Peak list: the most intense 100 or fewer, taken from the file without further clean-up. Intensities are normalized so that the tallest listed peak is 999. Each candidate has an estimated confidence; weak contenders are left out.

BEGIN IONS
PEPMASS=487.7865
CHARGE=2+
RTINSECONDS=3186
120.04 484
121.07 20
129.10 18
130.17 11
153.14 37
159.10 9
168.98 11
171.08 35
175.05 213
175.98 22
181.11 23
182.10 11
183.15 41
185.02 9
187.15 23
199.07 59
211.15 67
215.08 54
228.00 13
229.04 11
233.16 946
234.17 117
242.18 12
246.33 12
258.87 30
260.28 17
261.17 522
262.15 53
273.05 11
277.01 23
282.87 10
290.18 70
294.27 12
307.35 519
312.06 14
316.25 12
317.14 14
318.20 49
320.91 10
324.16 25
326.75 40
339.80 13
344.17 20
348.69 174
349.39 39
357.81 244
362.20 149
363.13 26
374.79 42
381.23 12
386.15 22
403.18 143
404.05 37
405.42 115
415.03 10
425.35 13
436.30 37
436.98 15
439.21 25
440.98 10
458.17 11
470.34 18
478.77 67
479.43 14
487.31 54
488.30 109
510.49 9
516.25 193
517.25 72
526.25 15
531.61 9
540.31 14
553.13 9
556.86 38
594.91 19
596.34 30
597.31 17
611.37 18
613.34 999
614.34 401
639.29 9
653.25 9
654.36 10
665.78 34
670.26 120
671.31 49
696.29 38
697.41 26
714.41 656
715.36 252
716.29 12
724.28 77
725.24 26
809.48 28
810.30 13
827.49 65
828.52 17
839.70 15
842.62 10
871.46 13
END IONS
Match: FLTPLIDR
Posterior probability: 99%
Also possible: n/a
Modifications: none; Molecular formula: C46H75N11O12; Mass error: -1.3 ppm; Cleavages seen: 7 of 7; Source protein: Myosin-binding protein C, fast-type (MYBPC2, Q14324); Taxon: Homo sapiens; Observed mass: 973.558 Da
Labelled peaks: [(175.05, "y1"), (233.16, "a2"), (261.17, "b2"), (290.18, "y2"), (307.35, "y5^2"), (344.17, "b3-18"), (348.69, "y6-18^2"), (357.81, "y6^2"), (362.20, "b3"), (363.13, "b3+i"), (386.15, "y3-17"), (403.18, "y3"), (404.05, "y3+i"), (405.42, "y7-18^2"), (478.77, "prec-18^2"), (516.25, "y4"), (517.25, "y4+i"), (596.34, "y5-17"), (613.34, "y5"), (614.34, "y5+i"), (714.41, "y6"), (715.36, "y6+i"), (809.48, "y7-18"), (810.30, "y7-18+i"), (827.49, "y7"), (828.52, "y7+i")]

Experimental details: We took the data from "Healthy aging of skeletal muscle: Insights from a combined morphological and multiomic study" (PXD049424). organism=Homo sapiens. The sample: material: skeletal muscle biopsy; clinical group: healthy (no neuromuscular disorder); extract: whole tissue protein lysate, tryptic digest. Proteins were cut into peptides with trypsin. Instrument and fragmentation method: Orbitrap Fusion Lumos, HCD. Fragment tolerance: 0.5 m/z.